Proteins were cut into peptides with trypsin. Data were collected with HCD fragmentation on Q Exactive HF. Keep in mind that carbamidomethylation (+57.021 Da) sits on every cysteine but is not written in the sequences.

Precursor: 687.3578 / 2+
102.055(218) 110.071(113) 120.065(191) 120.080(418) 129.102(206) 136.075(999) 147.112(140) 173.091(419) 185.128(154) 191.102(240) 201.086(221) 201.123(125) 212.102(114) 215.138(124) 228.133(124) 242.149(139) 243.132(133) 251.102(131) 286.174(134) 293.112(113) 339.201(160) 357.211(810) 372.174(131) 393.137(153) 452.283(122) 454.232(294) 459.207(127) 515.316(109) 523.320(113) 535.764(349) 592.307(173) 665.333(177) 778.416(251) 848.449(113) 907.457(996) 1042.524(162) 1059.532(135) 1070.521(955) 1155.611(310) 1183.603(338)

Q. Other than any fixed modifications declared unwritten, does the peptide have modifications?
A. No modification to report.

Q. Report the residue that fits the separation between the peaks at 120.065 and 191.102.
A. The spacing of 71.037 matches alanine (A), whose residue mass is 71.037.

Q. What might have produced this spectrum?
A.
* ERPPNAIEYLAT - very strong, 99%

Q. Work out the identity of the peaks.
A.
102.055	a1
120.065	y1
136.075	imm Y
173.091	y2-H2O
185.128	int. AI
191.102	y2
212.102	int. PN
215.138	int. IE-CO
243.132	int. IE
286.174	y3-H2O
293.112	int. EY
454.232	b8++
535.764	b9++
592.307	b10++
665.333	b6
778.416	b7
907.457	b8
1042.524	a9
1070.521	b9
1155.611	a10
1183.603	b10

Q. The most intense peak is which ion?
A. m/z 136.075 is labelled imm Y, which refers to the immonium ion of tyrosine.

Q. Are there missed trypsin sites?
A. Zero.